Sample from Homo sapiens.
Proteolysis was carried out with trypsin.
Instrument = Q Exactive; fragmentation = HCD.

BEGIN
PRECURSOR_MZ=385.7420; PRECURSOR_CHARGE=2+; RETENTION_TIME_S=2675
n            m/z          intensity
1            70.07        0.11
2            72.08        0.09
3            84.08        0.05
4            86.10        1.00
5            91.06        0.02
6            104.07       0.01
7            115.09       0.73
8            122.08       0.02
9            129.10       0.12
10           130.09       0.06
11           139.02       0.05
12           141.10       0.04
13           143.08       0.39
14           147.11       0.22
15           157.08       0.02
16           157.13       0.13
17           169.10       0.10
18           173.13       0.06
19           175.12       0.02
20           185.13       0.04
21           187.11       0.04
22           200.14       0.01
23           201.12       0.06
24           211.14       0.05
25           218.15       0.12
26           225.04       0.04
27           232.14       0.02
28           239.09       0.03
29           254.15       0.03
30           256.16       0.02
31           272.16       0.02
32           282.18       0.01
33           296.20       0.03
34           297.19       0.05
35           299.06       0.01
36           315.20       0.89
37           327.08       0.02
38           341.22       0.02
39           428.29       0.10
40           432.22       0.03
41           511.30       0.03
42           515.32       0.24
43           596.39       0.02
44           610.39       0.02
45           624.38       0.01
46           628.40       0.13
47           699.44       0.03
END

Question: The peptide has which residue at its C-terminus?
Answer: K = lysine.

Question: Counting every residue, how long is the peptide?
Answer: Its length is 8 residues.

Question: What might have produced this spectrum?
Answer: AALSLPAK - 99%

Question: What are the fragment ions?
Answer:
ion	m/z
y1	147.11
y2	218.15
y3	315.20
y4	428.29
y5	515.32
y6	628.40
y7	699.44
b2	143.08
b3	256.16
y1-H2O	129.10
y1-NH3	130.09
y2-H2O	200.14
y2-NH3	201.12
y3-H2O	297.19
y6-H2O	610.39
y7-H2O++	341.22
a2	115.09
internal-PA-CO	141.10
internal-AL-CO	157.13
internal-PA	169.10
internal-AL	185.13
internal-LP	211.14
internal-ALS-H2O	254.15
internal-ALS	272.16
internal-LPA	282.18
immonium P	70.07
immonium K-NH3	84.08
immonium L/I	86.10